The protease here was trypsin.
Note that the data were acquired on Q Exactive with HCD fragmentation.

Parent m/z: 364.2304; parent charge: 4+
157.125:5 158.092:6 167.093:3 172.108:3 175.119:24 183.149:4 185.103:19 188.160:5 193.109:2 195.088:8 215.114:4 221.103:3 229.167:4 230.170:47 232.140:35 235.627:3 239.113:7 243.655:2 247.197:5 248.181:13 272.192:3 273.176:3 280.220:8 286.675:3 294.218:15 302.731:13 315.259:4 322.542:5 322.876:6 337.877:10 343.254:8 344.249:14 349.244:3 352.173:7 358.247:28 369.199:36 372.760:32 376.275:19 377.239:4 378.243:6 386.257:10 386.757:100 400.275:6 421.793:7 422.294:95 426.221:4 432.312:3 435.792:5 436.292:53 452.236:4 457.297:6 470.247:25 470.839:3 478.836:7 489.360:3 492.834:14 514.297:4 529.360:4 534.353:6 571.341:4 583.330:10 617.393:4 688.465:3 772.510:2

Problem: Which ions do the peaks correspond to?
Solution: 175.119 y1; 232.140 y2; 369.199 y3; 185.103 y3(2+); 470.247 y4; 235.627 y4(2+); 583.330 y5; 294.218 b1(2+); 358.247 b2(2+); 772.510 b3; 386.757 b3(2+); 436.292 b4(2+); 492.834 b5(2+); 158.092 y1-17; 215.114 y2-17; 352.173 y3-17; 452.236 y4-18; 349.244 b2-18(2+); 378.243 b3-17(2+); 534.353 b6-18(2+); 167.093 internal-HG-28; 195.088 internal-HG; 221.103 internal-TH-18; 239.113 internal-TH; 230.170 whole tag

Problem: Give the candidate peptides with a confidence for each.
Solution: [TMT6plex]-K[TMT6plex]QGVLTHGR
Confidence: 99%

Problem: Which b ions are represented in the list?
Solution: b1, b2, b3, b4 and b5.

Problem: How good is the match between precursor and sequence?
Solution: Calculated m/z 364.2305 implies an error of -0.4 ppm.

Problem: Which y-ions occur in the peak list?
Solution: y1, y2, y3, y4 and y5.

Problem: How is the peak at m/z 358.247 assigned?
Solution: m/z 358.247 is due to b2(2+), that is, the first 2 residues (KQ), charge 2+.